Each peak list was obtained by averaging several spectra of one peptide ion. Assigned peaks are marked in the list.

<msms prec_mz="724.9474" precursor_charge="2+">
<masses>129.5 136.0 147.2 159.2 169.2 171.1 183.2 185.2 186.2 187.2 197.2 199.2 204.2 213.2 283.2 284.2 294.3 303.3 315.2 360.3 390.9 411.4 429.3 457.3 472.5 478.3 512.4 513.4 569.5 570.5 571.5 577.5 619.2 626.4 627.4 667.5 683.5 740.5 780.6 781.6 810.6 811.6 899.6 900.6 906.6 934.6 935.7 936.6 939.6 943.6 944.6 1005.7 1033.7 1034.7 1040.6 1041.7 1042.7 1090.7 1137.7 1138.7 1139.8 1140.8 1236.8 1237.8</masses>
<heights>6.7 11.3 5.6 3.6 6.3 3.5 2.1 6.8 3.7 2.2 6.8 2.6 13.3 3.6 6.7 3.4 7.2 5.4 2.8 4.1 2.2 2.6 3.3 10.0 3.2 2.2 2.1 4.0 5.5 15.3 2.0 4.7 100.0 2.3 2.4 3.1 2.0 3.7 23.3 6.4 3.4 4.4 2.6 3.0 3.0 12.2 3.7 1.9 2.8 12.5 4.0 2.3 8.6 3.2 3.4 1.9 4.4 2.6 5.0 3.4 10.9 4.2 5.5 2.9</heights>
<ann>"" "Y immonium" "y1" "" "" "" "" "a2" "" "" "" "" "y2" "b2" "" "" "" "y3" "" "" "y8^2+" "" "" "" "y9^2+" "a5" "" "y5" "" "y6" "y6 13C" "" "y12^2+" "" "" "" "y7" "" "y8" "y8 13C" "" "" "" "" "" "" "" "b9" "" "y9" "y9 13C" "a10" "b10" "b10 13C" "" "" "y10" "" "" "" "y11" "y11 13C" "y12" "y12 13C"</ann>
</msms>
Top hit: VLPPVYPIGPLVGK - near certain, 99%
PTMs: none; Molecular formula: C72H117N15O16; Calculated mass: 1447.8803 Da

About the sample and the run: Sample from Zea mays. Ion dissociation was performed by HCD. The fragment scans are low resolution (about ±0.5 m/z).